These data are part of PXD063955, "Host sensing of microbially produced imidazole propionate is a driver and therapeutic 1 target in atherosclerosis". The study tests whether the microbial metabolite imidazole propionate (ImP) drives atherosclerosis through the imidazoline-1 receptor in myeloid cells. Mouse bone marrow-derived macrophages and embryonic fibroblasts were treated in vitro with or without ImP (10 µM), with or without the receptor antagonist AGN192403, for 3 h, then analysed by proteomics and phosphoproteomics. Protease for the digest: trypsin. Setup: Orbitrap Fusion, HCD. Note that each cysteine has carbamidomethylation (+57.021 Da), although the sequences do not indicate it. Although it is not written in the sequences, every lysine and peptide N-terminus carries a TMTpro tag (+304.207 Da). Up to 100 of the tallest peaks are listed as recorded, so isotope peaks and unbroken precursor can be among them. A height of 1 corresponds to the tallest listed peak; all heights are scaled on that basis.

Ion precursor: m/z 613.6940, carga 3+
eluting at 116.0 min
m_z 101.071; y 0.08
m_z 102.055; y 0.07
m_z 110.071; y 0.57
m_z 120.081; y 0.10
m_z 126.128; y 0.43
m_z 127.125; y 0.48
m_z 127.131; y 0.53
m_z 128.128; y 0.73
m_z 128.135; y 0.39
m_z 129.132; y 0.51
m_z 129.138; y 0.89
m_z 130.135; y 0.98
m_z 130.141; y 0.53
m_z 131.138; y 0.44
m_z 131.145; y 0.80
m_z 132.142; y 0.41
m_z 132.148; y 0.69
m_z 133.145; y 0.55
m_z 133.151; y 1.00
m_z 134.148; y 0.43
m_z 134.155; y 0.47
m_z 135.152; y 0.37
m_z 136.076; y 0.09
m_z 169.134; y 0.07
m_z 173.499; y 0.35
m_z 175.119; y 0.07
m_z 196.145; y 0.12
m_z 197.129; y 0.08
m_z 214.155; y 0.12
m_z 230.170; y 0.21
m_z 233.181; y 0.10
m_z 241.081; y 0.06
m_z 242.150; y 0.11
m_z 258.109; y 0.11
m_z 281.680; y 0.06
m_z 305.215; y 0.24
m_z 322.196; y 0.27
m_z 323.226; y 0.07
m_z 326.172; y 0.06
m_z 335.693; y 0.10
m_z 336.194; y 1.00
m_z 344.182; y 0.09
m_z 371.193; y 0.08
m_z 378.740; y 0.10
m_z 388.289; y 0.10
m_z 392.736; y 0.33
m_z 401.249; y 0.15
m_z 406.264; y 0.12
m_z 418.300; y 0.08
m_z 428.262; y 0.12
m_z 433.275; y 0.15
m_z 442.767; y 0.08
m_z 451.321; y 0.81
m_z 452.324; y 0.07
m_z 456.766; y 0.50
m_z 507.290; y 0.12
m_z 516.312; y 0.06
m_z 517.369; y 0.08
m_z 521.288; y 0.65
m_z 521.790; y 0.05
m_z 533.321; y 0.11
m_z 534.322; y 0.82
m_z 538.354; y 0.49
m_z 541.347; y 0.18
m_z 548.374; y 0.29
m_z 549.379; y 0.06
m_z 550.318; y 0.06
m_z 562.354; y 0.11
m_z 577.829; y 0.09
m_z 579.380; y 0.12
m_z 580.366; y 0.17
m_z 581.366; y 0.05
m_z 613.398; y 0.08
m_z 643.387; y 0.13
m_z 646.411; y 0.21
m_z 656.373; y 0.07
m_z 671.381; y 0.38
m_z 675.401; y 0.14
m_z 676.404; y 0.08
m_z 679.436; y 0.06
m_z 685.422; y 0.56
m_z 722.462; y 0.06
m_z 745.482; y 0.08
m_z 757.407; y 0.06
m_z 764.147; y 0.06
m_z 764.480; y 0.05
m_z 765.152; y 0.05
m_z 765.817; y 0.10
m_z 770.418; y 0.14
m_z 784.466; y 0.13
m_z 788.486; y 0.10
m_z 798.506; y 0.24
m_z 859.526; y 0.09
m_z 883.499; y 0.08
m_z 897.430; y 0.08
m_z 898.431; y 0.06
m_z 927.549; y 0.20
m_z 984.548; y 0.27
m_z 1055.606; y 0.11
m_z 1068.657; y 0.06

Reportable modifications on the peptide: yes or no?
Modifications to report: none.

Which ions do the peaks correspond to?
451.321 (y1 +K); 538.354 (y2 +S); 685.422 (y3 +F); 798.506 (y4 +L); 927.549 (y5 +E); 1055.606 (y6 +Q); 406.264 (b1 +T); 534.322 (b2 +Q); 671.381 (b3 +H); 336.194 (b3^2); 784.466 (b4 +L); 392.736 (b4^2); 456.766 (b5^2 +Q); 521.288 (b6^2 +E); 577.829 (b7^2 +L); 516.312 (b2-H2O); 643.387 (a3); 214.155 (int LQ-CO); 242.150 (int LQ); 258.109 (int QE); 371.193 (int LQE); 101.071 (immonium Q); 102.055 (immonium E); 110.071 (immonium H); 120.081 (immonium F); 305.215 (whole tag); 126.128 (tag reporter); 127.125 (tag reporter); 127.131 (tag reporter); 128.128 (tag reporter); 128.135 (tag reporter); 129.132 (tag reporter); 129.138 (tag reporter); 130.135 (tag reporter); 130.141 (tag reporter); 131.138 (tag reporter); 131.145 (tag reporter); 132.142 (tag reporter); 132.148 (tag reporter); 133.145 (tag reporter); 133.151 (tag reporter); 134.148 (tag reporter); 134.155 (tag reporter); 135.152 (tag reporter); 452.324 (y1 13C); 521.790 (b6^2 13C)

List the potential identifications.
TQHLQELFSK
Est. probability: 99%

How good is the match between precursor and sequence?
m/z calculated: 613.6922. Resulting error: +3.0 ppm.

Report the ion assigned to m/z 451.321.
The identity of the m/z 451.321 peak is y1: the last residue (K), charge 1+.

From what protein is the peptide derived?
Probable ATP-dependent RNA helicase DDX20 (Ddx20, Q9JJY4), residues 298 to 307; number of other genes with the same peptide: 1.